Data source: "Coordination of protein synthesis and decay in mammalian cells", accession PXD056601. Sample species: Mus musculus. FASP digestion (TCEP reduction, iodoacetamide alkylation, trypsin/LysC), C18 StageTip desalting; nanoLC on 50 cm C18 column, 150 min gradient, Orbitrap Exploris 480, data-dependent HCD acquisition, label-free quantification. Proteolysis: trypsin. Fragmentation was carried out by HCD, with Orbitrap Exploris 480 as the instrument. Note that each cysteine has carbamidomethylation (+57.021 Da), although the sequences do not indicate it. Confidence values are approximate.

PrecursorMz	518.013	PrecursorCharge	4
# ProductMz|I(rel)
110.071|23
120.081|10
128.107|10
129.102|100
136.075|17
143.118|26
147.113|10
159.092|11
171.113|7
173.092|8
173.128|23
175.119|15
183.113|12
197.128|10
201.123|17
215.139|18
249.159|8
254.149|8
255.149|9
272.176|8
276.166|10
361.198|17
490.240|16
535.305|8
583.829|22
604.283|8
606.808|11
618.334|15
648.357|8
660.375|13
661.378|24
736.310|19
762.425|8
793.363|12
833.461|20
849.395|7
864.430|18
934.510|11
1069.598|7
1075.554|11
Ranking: {"LKELDEEHSQELKEWR": "very likely"}
Theoretical neutral mass: 2068.0225 Da | Bonds covered: 7 of 15 | Taxon: Mus musculus | Observed mass: 2068.023 Da | Order taken from the database: L1-L4, D5-E7, S9-L12
Assigned peaks: 110.071 [imm H], 159.092 [imm W], 175.119 [y1], 361.198 [y2], 490.240 [y3], 606.808 [y9^2], 618.334 [y4], 793.363 [y12^2], 1075.554 [y8]